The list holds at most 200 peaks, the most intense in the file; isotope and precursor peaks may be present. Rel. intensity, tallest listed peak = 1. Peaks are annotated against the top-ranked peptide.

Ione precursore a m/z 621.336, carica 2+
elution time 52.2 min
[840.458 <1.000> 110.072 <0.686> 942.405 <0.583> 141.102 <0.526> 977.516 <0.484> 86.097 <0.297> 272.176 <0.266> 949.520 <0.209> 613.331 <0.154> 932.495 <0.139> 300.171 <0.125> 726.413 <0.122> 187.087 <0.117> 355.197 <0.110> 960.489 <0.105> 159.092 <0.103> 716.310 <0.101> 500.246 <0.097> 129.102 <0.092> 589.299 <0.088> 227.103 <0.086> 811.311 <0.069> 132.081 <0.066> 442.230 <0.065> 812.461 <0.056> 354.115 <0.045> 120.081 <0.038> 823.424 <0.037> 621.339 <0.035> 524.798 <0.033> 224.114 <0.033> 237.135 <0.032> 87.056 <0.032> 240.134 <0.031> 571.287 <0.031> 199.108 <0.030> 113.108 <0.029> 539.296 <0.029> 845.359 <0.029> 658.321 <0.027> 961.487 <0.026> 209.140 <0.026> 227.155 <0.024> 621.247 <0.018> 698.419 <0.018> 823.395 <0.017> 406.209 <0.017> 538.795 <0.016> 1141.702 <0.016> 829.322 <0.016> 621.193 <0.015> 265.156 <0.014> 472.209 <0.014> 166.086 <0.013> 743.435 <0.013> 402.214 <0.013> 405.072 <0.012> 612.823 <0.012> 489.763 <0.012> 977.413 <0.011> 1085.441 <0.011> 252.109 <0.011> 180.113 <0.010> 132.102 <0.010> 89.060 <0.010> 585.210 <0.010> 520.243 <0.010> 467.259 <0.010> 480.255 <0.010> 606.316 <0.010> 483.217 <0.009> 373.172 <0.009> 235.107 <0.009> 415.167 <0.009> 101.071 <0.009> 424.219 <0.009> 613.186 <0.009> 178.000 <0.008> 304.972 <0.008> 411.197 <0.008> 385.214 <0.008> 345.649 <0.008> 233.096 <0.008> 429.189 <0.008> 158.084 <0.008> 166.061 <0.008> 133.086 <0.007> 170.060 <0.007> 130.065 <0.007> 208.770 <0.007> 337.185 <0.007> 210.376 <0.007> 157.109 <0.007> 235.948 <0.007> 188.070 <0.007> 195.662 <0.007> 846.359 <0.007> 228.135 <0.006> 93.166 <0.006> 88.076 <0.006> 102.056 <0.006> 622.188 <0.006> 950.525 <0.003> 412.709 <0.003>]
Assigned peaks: 166.086 (y1 +F); 265.156 (y2 +V); 402.214 (y3 +H); 500.246 (b4); 613.331 (b5 +I); 726.413 (b6 +L); 840.458 (b7 +N); 977.516 (b8 +H); 538.795 (b9^2 +V); 483.217 (b4-NH3); 355.197 (b6-NH3^2); 823.424 (b7-NH3); 960.489 (b8-NH3); 480.255 (b8-H2O^2); 698.419 (a6); 812.461 (a7); 949.520 (a8); 612.823 (prec-NH3^2); 621.339 (prec^2); 209.140 (internal-HV-CO); 224.114 (internal-NH-CO); 228.135 (internal-LN); 237.135 (internal-HV); 252.109 (internal-NH); 86.097 (Imm-L/I); 87.056 (Imm-N); 102.056 (Imm-E); 110.072 (Imm-H); 120.081 (Imm-F); 950.525 (a8 M+1); 961.487 (b8-NH3 M+1)
Peptide: REVDILNHVF (0.99)
Mods: none
Calculated monoisotopic mass: 1240.6564 Da
Matched intensity: 54%
Protein: Epidermal growth factor receptor kinase substrate 8-like protein 1 (EPS8L1, Q8TE68)
Residues: 256-265
Observed mass: 1240.657 Da
Residues whose order the peaks leave open: R1-D4

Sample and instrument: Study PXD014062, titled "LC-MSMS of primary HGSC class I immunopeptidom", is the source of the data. Source species: Homo sapiens. The sample: material: ovarian tumor tissue; clinical group: high-grade serous ovarian carcinoma; extract: MHC class I immunoprecipitated peptides (W6/32). The spectra come from peptides that were not subjected to protease digestion. Analysis was carried out on Q Exactive HF.